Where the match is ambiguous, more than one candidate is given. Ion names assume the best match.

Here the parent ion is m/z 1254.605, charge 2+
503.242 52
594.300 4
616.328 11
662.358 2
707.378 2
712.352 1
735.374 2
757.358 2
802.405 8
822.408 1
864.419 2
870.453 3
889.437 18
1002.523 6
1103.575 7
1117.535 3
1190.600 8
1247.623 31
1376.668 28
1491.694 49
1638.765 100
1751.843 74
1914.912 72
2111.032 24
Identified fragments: 503.242: y4+ | 594.300: b5+ | 616.328: y5+ | 735.374: internal-PVYLFD | 757.358: b6+ | 802.405: y6+ | 889.437: y7+ | 1002.523: y8+ | 1103.575: y9+ | 1190.600: y10+ | 1247.623: y11+ | 1376.668: y12+ | 1491.694: y13+ | 1638.765: y14+ | 1751.843: y15+ | 1914.912: y16+ | 2111.032: y18+
Likeliest peptide: YFSPVYLFDEGSTISWIPC(+57.02)GR(+14.02)
Conf.: 0.85
Lower-ranked matches: n/a
Mods: carbamidomethylation on C19 and methylation on R21 | Cleavages seen: 14 of 20 | Measured neutral mass: 2507.195 Da

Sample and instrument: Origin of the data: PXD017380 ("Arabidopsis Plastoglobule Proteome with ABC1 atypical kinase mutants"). Sample origin: Arabidopsis thaliana. Protease for the digest: trypsin. Acquisition instrument: Q Exactive.